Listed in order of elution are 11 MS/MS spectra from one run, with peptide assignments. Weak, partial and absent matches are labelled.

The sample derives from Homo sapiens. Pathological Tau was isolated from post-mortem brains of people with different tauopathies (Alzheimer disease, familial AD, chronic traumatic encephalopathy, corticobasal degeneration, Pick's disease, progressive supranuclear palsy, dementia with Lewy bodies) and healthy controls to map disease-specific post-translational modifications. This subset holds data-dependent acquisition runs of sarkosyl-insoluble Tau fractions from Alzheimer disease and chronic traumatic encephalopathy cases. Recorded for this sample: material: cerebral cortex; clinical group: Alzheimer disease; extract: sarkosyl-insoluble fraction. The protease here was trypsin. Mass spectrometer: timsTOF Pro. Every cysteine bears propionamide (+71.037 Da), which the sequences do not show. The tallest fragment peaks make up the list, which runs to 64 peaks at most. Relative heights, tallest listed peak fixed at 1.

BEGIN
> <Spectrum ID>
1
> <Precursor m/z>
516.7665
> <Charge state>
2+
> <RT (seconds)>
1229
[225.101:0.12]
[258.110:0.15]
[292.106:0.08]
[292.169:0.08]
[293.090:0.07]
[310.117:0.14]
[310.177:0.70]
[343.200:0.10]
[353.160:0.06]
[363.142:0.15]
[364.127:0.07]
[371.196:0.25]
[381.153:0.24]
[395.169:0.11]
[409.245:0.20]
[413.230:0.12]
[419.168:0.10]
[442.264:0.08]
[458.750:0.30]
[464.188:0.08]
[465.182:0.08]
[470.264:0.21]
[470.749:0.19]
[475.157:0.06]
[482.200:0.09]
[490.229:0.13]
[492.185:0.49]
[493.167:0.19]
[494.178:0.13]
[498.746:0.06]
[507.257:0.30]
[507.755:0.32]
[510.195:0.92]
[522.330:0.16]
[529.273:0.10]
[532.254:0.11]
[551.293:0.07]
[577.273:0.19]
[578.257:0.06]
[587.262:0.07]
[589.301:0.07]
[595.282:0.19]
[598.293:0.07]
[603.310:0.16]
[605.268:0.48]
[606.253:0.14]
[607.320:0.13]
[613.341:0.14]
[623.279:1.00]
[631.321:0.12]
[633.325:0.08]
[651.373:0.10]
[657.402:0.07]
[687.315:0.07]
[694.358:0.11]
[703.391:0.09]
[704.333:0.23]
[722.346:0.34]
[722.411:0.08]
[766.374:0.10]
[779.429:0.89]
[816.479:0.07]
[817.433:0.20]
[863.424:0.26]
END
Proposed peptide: unknown

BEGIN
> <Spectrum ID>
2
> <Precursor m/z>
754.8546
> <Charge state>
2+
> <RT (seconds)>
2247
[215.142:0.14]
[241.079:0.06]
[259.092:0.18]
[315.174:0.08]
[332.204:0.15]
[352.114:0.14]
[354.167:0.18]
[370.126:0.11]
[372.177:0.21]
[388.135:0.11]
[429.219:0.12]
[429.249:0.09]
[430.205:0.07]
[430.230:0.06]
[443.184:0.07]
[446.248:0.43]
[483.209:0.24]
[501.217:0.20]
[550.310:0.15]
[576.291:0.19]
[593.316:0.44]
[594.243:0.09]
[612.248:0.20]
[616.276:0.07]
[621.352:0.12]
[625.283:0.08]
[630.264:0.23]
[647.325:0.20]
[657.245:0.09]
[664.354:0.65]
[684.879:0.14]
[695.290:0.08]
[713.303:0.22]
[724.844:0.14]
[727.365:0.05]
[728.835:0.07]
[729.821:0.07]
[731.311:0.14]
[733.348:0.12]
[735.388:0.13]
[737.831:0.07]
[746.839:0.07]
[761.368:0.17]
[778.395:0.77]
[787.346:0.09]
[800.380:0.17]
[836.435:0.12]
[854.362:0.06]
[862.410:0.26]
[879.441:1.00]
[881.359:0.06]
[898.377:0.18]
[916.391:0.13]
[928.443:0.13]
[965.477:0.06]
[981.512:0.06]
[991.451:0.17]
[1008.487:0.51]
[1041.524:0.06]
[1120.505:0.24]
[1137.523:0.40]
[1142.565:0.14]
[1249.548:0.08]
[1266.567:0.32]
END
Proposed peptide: no confident match

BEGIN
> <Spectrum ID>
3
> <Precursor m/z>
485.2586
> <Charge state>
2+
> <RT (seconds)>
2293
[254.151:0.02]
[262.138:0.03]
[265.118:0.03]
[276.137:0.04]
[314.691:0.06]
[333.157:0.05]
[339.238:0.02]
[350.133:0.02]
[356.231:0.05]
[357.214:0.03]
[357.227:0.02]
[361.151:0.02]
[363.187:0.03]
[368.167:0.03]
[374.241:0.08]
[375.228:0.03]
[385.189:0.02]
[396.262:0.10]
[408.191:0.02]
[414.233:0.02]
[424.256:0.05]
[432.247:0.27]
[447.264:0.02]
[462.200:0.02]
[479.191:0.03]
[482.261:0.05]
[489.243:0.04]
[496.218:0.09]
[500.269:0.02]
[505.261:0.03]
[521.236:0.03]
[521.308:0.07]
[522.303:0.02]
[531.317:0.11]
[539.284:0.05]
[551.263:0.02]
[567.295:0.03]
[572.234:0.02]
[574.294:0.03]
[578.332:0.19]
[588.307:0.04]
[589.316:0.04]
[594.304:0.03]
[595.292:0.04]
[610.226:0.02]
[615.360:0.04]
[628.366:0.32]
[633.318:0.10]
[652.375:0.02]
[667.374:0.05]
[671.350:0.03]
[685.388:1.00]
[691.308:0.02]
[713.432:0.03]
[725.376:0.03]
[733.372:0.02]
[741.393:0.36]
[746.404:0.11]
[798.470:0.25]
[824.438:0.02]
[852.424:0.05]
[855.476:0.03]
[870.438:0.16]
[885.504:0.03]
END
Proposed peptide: VEYGFQVK
Est. probability: 95%
Fragment ions:
  741.39 y6+
  578.33 y5+
  870.44 y7+
  374.24 y3+
  521.31 y4+
  852.42 y7-H2O+
  356.23 y3-H2O+
  357.21 y3-NH3+

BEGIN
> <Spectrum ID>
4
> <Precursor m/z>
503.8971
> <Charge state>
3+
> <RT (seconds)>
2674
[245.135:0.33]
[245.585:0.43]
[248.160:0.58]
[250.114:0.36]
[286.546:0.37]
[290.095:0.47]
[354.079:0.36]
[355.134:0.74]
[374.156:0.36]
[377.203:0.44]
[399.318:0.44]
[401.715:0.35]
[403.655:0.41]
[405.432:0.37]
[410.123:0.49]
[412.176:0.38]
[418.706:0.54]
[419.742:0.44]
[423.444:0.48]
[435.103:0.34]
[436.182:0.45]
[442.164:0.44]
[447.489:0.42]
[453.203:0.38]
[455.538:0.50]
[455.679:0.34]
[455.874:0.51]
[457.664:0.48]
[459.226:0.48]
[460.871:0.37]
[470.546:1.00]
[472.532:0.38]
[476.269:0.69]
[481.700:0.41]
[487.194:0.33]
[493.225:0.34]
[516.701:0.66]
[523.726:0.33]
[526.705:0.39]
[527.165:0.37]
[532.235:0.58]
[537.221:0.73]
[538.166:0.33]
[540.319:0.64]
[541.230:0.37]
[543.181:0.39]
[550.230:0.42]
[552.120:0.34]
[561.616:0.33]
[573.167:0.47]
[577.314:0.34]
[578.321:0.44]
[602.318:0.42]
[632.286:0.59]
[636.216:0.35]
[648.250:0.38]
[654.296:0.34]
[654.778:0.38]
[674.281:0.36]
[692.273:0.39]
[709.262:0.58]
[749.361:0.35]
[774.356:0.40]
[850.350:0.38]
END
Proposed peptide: no peptide assigned

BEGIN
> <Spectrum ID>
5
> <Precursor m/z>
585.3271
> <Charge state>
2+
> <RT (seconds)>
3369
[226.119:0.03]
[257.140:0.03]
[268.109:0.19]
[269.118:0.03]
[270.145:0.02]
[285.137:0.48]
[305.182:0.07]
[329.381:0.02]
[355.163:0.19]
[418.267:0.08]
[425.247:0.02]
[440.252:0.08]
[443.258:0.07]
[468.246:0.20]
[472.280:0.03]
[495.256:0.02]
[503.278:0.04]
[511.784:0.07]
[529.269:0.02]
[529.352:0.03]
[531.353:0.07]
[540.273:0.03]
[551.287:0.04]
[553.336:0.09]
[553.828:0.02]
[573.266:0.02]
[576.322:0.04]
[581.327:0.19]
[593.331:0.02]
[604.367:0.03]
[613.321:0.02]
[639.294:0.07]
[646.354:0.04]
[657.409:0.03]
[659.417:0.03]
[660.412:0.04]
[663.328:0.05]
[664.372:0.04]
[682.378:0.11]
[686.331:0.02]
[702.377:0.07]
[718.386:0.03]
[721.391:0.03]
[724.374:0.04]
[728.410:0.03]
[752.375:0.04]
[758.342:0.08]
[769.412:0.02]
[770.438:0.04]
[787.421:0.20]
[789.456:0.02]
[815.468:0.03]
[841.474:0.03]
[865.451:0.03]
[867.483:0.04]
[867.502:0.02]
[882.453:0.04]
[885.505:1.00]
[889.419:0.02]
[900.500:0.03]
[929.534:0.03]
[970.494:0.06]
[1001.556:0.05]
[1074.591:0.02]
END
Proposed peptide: none found

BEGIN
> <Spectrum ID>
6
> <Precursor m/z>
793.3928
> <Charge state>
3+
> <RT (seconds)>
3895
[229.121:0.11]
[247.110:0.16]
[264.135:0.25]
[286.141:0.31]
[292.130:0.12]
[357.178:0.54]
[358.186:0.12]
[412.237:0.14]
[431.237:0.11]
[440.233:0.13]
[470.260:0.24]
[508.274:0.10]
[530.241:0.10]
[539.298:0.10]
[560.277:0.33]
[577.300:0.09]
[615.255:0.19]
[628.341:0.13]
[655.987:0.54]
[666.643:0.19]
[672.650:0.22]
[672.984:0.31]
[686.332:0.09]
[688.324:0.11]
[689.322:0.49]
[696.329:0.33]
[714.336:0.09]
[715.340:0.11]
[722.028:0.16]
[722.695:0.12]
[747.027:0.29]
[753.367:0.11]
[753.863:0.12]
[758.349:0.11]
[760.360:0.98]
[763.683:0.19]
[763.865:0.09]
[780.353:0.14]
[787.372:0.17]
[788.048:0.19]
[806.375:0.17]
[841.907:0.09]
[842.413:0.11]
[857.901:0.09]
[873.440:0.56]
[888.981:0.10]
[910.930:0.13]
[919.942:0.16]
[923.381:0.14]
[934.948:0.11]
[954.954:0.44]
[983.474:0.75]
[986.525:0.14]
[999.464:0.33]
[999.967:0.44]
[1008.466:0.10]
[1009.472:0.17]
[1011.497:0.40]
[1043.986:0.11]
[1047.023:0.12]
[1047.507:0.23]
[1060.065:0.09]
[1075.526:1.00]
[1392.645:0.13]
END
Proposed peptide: no reliable match

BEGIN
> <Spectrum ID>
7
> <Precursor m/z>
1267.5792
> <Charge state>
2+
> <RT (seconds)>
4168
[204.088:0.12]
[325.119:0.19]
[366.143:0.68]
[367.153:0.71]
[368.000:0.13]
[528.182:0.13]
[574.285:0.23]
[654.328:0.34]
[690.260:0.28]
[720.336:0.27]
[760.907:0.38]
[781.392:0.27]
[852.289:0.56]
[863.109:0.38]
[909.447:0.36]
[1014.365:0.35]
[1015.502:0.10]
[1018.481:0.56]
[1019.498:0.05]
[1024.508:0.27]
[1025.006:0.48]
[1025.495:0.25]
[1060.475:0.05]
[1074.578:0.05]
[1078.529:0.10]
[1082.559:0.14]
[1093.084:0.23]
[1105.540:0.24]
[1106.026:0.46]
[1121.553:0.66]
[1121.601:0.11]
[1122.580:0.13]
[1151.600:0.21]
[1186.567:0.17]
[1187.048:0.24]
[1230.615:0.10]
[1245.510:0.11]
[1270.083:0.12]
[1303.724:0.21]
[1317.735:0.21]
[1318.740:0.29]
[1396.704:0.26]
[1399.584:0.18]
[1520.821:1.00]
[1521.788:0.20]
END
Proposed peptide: unidentified

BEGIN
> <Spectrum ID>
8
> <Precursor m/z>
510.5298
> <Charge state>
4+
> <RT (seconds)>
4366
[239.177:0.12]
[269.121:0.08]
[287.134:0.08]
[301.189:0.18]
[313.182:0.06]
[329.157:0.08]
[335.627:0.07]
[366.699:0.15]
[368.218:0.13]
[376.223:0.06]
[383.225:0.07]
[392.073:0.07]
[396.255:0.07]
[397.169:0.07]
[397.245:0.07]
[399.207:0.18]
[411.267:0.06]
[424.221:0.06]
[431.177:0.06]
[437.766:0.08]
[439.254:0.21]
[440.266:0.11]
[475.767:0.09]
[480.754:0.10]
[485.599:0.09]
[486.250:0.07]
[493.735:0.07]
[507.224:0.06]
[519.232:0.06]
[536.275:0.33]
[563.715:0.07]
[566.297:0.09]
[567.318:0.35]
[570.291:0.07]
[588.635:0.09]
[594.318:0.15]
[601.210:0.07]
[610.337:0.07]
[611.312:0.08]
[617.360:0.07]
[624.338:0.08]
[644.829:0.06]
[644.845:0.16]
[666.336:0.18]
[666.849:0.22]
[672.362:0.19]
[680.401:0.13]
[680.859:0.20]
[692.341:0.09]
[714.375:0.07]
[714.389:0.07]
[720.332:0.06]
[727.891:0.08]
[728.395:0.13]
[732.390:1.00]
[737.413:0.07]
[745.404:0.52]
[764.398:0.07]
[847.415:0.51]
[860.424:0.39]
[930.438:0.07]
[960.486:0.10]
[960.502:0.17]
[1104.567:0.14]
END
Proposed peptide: unassigned

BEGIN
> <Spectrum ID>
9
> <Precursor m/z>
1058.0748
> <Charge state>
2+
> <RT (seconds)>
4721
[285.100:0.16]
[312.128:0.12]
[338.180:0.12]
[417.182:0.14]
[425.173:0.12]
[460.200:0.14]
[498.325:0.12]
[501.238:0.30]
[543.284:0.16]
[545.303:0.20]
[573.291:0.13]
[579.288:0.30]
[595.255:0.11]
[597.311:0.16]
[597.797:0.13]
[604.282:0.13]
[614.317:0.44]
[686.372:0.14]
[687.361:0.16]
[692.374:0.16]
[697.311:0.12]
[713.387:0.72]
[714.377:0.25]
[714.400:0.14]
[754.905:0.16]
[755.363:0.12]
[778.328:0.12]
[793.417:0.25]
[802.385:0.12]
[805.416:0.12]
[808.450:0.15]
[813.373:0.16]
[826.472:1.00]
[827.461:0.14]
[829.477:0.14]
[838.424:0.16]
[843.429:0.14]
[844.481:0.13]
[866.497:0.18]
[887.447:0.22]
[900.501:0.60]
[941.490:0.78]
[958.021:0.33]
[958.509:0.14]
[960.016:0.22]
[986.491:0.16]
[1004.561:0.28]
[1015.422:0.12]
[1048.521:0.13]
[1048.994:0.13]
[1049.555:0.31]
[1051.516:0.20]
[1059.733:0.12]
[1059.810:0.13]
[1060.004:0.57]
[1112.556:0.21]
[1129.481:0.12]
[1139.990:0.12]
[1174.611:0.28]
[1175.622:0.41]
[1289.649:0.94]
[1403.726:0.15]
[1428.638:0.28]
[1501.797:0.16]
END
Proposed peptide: no reliable match

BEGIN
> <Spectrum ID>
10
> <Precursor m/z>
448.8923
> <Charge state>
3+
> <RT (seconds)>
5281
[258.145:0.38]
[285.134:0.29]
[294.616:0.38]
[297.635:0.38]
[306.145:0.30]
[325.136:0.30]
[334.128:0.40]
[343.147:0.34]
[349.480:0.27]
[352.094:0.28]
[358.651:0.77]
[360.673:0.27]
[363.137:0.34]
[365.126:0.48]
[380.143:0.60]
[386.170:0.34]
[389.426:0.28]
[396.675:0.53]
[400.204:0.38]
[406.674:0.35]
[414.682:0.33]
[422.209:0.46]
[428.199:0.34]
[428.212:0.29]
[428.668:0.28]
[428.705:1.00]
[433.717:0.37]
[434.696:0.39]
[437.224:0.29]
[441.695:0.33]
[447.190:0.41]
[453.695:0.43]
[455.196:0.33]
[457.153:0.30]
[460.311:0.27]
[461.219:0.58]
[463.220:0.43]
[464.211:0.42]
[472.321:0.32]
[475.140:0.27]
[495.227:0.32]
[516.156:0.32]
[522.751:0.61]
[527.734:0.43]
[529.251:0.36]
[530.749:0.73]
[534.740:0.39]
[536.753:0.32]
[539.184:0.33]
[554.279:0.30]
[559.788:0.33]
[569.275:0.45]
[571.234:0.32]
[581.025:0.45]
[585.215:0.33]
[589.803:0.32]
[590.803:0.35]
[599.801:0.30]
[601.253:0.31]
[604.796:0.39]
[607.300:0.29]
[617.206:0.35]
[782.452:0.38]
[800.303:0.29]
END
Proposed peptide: no reliable match

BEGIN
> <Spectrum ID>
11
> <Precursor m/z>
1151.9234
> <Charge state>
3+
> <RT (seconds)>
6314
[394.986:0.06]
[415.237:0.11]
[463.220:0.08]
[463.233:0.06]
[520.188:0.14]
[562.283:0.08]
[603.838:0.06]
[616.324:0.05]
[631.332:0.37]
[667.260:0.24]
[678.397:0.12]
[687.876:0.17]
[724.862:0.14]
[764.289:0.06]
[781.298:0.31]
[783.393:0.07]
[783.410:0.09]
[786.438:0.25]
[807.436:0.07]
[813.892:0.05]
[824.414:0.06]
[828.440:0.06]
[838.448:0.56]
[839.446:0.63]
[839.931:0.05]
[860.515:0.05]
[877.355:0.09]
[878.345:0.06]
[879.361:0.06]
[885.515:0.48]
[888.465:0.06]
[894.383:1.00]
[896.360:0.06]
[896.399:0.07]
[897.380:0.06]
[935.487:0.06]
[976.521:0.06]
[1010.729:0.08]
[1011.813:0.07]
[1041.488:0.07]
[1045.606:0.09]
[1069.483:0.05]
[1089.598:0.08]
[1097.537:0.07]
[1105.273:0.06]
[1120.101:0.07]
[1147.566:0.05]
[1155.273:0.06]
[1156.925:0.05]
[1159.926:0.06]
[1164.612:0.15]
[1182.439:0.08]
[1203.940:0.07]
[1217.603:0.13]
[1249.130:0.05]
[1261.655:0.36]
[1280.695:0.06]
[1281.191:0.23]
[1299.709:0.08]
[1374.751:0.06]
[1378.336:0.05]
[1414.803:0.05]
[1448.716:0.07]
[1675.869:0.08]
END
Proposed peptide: unassigned